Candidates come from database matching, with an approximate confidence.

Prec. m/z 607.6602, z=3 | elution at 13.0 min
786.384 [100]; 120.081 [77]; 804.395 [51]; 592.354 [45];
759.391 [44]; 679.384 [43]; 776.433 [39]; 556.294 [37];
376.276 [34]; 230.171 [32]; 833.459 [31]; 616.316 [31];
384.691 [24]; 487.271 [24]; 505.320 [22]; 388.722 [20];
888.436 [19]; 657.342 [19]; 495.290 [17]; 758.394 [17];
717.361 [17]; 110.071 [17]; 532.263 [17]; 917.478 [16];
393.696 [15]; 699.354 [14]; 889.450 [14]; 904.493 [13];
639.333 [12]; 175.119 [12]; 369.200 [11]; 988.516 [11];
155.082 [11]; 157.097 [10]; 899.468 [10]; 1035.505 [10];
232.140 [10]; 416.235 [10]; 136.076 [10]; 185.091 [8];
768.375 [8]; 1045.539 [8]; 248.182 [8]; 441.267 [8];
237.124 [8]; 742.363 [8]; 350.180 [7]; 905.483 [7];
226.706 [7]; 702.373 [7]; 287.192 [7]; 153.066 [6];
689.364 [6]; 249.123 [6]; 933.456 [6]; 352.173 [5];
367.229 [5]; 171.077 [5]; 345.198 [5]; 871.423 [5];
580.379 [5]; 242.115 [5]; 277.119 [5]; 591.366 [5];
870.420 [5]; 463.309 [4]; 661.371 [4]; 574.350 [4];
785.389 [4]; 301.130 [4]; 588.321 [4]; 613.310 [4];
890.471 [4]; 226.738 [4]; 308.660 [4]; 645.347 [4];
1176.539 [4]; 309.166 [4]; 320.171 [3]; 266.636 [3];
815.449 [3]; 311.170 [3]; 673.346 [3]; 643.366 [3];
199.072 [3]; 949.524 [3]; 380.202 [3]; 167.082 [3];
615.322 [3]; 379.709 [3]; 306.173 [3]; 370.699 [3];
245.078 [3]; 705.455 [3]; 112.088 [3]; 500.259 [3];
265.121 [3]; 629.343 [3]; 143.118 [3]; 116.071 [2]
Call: [TMT6plex]-DAAETSLAGPSSEK[TMT6plex]
Estimated confidence: probable
Monoisotopic mass: 1819.9569 Da
Matched intensity: 51%
Backbone bonds with an ion: 13 of 13
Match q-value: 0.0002
What each peak is: int GP (155.082), int PS-CO (157.097), int PS-H2O (167.082), int PS (185.091), tag ion (230.171), int GPS (242.115), b1 (345.198), y1 (376.276), y5++ (388.722), b2 (416.235), b3 (487.271), y2 (505.320), a4 (588.321), y3 (592.354), b4 (616.316), y4-H2O (661.371), y4 (679.384), a5 (689.364), b5-H2O (699.354), b5 (717.361), y5 (776.433), b6-H2O (786.384), b6 (804.395), y6-H2O (815.449), y6 (833.459), b7-H2O (899.468), y7 (904.493), y7 M+1 (905.483), b7 (917.478), b8 (988.516), b9 (1045.539)

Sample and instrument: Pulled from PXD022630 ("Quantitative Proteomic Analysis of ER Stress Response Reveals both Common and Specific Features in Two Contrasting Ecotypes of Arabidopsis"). The sample analysed here came from Arabidopsis thaliana. Experimental condition: material: whole seedlings. The proteins were cleaved with trypsin. Acquisition: HCD on Q Exactive.